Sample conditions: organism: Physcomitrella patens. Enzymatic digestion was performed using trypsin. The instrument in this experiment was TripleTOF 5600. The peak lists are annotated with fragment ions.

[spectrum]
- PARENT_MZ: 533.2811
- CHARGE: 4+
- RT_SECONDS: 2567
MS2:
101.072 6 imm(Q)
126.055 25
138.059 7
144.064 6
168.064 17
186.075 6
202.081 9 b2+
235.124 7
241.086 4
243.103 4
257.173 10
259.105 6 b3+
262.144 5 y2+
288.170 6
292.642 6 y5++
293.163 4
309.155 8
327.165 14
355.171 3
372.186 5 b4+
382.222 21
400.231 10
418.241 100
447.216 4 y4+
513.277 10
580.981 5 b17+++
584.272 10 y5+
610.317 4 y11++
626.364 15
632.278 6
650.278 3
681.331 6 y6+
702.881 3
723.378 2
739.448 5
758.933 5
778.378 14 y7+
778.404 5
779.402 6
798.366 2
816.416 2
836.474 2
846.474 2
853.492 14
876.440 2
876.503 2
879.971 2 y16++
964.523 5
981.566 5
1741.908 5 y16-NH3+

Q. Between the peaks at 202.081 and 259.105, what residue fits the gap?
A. Here the gap is 57.024, a match for glycine (G) with its residue mass of 57.021.

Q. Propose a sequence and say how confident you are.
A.
  SNGIQNILALRGDPPHGQDK (0.99)

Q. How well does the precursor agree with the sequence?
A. Error in ppm: -1.2 (calculated m/z 533.2817).

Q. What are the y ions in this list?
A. y2, y4, y5, y6, y7, y11 and y16.

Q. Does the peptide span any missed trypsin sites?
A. The missed-cleavage count is 1, with no cut after R11.